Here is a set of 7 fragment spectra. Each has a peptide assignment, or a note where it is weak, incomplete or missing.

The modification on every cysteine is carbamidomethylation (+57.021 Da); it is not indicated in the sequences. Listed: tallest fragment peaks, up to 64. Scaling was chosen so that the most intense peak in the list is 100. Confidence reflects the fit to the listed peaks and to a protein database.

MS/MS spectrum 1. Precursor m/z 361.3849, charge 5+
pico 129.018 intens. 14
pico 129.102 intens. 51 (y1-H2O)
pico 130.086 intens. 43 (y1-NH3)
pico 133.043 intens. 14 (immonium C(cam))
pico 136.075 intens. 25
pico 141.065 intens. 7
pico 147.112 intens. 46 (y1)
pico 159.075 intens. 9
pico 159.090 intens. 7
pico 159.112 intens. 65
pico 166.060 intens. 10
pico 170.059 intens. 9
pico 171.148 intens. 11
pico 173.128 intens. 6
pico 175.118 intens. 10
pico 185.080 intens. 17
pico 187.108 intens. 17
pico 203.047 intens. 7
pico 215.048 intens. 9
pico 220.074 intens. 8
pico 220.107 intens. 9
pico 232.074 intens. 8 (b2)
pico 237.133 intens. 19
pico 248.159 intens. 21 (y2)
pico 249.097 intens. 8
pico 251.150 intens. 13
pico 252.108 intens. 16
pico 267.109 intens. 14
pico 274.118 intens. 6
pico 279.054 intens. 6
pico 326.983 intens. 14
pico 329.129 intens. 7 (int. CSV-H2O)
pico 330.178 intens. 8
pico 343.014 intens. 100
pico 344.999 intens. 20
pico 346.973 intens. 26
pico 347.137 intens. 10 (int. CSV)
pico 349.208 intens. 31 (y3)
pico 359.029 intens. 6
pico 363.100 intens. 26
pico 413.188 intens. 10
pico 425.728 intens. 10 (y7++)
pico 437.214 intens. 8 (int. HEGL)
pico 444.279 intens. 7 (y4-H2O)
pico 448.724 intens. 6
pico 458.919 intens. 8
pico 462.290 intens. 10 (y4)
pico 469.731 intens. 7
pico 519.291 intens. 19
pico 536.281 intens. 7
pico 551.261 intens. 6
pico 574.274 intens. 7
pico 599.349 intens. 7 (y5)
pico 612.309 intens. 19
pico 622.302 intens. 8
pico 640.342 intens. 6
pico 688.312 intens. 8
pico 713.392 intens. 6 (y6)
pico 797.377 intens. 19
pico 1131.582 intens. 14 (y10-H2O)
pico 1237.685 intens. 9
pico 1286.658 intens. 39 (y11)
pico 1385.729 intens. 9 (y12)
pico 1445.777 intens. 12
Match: ACSVVHEGLHNHLTTK (almost certain)
Modified residues: only the fixed ones | Calculated monoisotopic mass: 1801.8894 Da | Precursor error: -0.7 ppm

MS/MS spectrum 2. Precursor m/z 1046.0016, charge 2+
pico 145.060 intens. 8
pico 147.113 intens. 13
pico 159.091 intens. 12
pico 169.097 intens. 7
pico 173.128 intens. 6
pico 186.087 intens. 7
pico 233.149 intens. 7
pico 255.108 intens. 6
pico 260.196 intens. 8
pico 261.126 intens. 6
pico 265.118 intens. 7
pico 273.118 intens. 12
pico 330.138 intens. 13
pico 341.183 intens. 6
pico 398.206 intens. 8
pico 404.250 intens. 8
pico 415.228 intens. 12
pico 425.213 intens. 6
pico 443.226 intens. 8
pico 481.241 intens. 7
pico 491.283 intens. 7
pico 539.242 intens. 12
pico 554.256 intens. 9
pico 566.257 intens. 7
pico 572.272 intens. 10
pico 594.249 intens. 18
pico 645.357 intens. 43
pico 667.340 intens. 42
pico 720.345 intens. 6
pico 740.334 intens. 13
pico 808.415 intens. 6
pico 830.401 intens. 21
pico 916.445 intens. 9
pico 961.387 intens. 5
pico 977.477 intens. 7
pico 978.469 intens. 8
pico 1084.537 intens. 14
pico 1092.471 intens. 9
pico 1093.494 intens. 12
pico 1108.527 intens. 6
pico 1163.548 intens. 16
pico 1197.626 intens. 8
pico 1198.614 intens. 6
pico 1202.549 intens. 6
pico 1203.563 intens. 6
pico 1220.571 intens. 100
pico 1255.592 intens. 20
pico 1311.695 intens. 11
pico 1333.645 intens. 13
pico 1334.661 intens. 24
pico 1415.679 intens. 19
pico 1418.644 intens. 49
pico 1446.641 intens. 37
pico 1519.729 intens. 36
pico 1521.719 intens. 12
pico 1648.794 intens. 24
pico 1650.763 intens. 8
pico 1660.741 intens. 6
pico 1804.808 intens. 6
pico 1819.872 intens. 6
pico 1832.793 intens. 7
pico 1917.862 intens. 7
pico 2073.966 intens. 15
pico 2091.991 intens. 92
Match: unidentified

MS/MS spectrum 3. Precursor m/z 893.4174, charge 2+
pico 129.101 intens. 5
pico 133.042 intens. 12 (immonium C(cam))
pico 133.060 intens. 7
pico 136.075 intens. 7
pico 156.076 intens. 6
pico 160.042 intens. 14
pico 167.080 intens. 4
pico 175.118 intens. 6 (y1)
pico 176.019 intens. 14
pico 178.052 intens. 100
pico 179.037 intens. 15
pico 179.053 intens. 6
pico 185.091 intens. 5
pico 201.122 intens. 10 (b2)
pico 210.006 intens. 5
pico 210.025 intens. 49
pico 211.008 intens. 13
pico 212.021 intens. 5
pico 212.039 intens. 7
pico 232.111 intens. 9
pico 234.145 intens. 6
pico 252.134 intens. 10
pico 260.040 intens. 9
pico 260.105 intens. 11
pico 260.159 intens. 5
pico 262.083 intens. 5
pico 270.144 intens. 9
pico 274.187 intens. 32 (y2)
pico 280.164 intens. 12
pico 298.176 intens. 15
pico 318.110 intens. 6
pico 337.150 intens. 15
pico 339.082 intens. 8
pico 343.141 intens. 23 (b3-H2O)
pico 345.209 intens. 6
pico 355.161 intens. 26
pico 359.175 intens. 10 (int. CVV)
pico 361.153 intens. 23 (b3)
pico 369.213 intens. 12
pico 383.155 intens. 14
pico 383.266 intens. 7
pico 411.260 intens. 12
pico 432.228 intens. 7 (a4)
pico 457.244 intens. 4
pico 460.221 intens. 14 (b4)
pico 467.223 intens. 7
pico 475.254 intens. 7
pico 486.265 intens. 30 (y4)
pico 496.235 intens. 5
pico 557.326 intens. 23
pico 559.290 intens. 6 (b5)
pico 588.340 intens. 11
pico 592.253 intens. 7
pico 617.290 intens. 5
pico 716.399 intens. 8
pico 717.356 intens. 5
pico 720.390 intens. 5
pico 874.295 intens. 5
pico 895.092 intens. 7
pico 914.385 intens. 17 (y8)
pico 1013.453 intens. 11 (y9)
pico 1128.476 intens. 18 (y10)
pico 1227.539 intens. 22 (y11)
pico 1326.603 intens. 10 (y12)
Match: VTCVVVDVSE(-h2o)DDPDVR (less likely) or VTCVVVDVSED(-h2o)DPDVR (less likely) or VTCVVVDVSEDD(-h2o)PDVR (less likely)
From protein: MAb 110 heavy chain (HC, A0A0F7QZE4)

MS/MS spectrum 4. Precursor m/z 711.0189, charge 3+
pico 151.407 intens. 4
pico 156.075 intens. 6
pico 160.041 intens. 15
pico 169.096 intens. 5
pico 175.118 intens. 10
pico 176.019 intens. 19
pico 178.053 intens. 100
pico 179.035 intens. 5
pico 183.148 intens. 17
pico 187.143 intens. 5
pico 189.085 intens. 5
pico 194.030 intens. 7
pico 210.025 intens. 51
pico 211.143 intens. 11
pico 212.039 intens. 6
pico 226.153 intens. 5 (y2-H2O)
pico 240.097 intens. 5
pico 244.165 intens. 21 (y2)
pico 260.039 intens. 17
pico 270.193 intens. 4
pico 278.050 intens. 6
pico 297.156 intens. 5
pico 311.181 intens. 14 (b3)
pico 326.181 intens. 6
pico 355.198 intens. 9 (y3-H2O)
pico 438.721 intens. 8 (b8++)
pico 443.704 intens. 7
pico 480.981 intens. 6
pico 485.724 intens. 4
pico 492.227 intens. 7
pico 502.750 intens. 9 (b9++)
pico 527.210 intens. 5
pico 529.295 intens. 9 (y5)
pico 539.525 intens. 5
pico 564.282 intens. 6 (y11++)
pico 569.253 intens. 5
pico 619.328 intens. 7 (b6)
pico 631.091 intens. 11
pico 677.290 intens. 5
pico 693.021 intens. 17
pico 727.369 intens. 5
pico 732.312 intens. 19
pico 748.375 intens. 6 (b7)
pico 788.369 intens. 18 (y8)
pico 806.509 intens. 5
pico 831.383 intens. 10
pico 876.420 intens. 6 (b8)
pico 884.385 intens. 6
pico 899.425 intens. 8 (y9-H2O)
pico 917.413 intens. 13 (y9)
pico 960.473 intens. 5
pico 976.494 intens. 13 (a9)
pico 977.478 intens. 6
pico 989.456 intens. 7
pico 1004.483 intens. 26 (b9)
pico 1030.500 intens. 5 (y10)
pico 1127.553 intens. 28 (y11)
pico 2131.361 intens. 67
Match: GPRPPNQ(deam)QQPIEGSDGVEPK (highly likely) or GPRPPNQQ(deam)QPIEGSDGVEPK (less likely)
Modified residues: deamidation on Q7 | Calculated monoisotopic mass: 2130.0342 Da | Precursor error: +0.3 ppm | From protein: Y-box-binding protein 2 (Ybx2, Q9Z2C8)

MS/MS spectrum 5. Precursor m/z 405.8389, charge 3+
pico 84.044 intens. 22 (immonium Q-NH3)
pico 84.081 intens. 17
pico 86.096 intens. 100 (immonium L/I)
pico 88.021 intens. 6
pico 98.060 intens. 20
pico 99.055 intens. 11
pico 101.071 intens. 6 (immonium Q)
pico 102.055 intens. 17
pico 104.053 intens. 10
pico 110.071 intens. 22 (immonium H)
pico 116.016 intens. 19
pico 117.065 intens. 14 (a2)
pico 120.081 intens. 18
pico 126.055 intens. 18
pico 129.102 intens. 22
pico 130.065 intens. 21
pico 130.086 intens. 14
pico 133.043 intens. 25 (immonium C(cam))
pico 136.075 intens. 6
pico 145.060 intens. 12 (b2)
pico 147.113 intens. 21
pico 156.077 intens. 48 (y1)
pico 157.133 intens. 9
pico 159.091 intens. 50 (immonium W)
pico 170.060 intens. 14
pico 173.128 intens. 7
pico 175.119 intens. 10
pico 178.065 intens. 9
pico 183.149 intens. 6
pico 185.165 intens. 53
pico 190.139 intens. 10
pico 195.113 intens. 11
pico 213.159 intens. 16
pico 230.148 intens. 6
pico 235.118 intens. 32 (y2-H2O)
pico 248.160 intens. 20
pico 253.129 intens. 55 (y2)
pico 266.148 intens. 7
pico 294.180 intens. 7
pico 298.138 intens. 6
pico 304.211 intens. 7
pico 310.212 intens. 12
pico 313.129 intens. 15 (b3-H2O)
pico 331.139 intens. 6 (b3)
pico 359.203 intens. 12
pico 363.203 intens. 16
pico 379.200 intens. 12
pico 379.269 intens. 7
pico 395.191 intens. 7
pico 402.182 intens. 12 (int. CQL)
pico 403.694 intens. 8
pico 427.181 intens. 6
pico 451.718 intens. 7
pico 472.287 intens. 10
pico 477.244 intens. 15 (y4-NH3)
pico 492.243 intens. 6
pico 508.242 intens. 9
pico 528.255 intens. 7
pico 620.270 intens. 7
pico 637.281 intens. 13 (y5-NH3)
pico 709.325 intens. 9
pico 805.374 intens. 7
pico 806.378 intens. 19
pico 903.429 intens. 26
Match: GSWACCQLPH (almost certain)
Modified residues: only the fixed ones | Calculated monoisotopic mass: 1214.4961 Da | Precursor error: -1.0 ppm | From protein: Progranulin (Grn, P28798)

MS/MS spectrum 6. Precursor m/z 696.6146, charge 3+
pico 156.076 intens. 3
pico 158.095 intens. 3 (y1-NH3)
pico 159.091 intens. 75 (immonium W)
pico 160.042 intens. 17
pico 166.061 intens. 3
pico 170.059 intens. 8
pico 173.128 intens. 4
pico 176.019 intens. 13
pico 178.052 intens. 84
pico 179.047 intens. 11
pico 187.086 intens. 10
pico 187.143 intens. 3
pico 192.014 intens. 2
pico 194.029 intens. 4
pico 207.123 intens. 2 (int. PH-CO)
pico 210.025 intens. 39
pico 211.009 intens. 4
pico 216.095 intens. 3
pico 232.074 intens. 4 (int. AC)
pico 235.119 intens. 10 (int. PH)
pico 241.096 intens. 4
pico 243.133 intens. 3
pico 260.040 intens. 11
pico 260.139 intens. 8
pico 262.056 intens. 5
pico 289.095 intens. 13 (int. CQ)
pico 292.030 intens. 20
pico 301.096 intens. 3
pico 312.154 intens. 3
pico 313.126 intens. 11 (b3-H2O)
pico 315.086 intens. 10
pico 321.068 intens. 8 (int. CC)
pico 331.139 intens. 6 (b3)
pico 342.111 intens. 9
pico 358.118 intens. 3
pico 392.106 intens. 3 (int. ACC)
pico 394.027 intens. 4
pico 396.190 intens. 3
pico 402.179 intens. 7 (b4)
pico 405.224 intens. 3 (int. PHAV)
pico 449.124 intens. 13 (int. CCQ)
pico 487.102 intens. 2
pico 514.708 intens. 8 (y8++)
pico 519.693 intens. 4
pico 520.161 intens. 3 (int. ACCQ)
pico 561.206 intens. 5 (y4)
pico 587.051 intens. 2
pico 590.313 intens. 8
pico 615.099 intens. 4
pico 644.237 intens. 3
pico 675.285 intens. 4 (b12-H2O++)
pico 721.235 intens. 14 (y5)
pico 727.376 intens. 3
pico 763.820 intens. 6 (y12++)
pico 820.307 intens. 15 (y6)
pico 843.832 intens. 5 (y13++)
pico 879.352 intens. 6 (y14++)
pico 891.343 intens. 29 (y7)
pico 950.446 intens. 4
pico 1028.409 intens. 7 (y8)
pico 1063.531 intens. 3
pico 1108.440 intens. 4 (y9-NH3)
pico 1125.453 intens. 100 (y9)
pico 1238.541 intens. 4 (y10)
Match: GSWACCQLPHAVCCE(-h2o)DR (about even) or GSWACCQLPHAVCCED(-h2o)R (about even)
From protein: Progranulin (Grn, P28798)

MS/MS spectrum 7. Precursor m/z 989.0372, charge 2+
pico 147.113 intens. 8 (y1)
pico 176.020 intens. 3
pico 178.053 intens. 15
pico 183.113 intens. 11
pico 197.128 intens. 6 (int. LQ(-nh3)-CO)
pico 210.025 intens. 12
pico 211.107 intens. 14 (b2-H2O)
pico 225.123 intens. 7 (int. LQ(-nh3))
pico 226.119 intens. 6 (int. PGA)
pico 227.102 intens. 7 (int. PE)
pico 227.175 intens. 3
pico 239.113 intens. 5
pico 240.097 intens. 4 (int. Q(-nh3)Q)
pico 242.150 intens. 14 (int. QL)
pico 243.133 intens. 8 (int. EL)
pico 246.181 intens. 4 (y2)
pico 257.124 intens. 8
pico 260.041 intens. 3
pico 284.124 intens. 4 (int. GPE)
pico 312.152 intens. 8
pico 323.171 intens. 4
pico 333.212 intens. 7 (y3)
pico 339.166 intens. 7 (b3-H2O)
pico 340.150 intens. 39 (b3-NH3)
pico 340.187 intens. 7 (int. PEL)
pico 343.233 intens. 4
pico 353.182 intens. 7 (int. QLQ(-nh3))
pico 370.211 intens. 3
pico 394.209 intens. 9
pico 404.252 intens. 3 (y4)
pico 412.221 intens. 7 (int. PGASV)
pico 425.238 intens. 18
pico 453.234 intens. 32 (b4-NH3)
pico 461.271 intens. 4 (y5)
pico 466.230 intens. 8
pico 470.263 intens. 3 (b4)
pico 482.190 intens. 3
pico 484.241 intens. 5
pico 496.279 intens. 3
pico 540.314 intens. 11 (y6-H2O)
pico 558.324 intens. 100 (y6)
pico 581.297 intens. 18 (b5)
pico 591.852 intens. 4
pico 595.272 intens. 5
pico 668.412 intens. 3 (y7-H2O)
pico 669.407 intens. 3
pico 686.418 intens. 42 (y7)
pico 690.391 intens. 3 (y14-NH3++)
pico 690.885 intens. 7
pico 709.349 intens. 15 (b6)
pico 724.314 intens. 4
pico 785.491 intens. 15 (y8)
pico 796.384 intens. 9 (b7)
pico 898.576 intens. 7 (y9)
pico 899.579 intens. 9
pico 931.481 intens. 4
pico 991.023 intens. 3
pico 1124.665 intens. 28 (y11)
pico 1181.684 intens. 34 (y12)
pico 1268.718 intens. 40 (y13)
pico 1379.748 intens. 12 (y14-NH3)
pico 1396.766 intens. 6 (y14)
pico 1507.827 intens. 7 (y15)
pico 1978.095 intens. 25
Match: EVQLQ(-nh3)QSGPELVKPGASVK (about even) or EVQ(-nh3)LQQSGPELVKPGASVK (less likely)

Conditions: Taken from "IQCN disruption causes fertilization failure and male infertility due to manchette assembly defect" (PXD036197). The sample under study is from Mus musculus. The enzyme used for digestion was trypsin. Data were collected on Q Exactive HF. Charge deconvolution was applied to those fragments whose charge was readable.